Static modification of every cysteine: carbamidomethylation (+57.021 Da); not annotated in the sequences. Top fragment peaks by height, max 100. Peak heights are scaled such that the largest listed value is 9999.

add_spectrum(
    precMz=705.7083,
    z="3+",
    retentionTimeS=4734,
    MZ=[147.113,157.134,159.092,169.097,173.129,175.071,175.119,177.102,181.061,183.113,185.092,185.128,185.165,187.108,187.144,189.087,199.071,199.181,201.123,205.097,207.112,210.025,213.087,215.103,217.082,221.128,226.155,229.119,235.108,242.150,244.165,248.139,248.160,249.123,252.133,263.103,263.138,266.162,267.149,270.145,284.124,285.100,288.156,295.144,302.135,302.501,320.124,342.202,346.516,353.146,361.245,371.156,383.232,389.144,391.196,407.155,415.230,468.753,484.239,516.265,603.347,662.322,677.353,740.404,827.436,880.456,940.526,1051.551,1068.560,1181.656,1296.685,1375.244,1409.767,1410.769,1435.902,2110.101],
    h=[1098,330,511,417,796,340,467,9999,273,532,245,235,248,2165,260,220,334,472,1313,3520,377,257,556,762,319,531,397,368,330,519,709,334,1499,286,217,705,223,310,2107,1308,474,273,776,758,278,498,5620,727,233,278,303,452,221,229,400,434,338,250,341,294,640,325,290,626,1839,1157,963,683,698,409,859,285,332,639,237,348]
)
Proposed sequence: GFDVSSILDLQLSHNQLTK (firm, 98%)
Modifications: none | Elemental formula: C93H151N25O31 | Calculated mass: 2114.1008 Da | Precursor mass error: +1.1 ppm | Matched intensity: 68% | Bonds covered: 12 of 18 | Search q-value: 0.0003 | Precursor neutral mass: 2114.103 Da
Peak labels:
* 147.113 = y1
* 169.097 = int. VS-H2O
* 173.129 = int. SI-CO
* 175.071 = int. SS
* 177.102 = a2
* 183.113 = int. SI-H2O
* 187.108 = int. VS
* 201.123 = int. SI
* 205.097 = b2
* 215.103 = int. DV
* 229.119 = int. LD
* 235.108 = int. FD-CO
* 242.150 = int. LQ
* 248.160 = y2
* 263.103 = int. FD
* 270.145 = int. SSI-H2O
* 284.124 = int. DVS-H2O
* 288.156 = int. SSI
* 302.135 = int. DVS
* 320.124 = b3
* 342.202 = int. ILD
* 361.245 = y3
* 603.347 = y5
* 740.404 = y6
* 827.436 = y7
* 940.526 = y8
* 1051.551 = y9-NH3
* 1181.656 = y10
* 1296.685 = y11
* 1409.767 = y12

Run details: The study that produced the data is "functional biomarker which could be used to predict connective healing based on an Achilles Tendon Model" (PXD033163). Origin (species): Homo sapiens. Recorded for this sample: material: Achilles tendon biopsy; clinical group: acute Achilles tendon rupture; method: C18 nanoLC, Q Exactive HF, data-dependent HCD. Protein digestion was performed with trypsin. The spectra were recorded with HCD fragmentation.